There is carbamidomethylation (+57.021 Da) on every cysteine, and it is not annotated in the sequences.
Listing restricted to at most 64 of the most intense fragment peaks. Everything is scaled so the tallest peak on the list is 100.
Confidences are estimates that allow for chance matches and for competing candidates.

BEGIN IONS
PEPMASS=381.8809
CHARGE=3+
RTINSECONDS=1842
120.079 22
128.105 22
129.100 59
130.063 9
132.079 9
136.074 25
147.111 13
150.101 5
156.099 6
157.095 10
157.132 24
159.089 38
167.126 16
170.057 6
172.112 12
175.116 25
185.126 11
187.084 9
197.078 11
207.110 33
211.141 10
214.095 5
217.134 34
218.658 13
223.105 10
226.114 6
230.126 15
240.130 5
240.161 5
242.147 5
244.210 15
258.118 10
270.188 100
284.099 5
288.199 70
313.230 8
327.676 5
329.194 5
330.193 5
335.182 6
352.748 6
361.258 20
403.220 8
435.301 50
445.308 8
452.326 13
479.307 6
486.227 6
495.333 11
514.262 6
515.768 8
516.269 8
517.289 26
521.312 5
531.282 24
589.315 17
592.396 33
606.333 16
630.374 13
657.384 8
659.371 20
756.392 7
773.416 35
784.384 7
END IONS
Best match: LAWNKQDLR
Est. probability: 99%
PTMs: none; Elemental formula: C51H82N16O14; Precursor mass error: +1.1 ppm; Share of listed intensity explained: 37%; Residues whose order the peaks leave open: none
Labelled peaks:
- 157.132: a2
- 159.089: immonium W
- 175.116: y1
- 185.126: b2
- 270.188: y2-H2O
- 288.199: y2
- 330.193: y5^2
- 403.220: y3
- 486.227: NKQD internal
- 515.768: y8^2
- 516.269: y8^2 iso1
- 531.282: y4
- 659.371: y5
- 756.392: y6-NH3
- 773.416: y6

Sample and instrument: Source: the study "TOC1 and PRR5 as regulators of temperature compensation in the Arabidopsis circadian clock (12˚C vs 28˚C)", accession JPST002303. The origin of the sample is Arabidopsis thaliana. The peptides come from proteins digested with trypsin. Peptides were fragmented with HCD and the spectra were recorded on Orbitrap Exploris 480.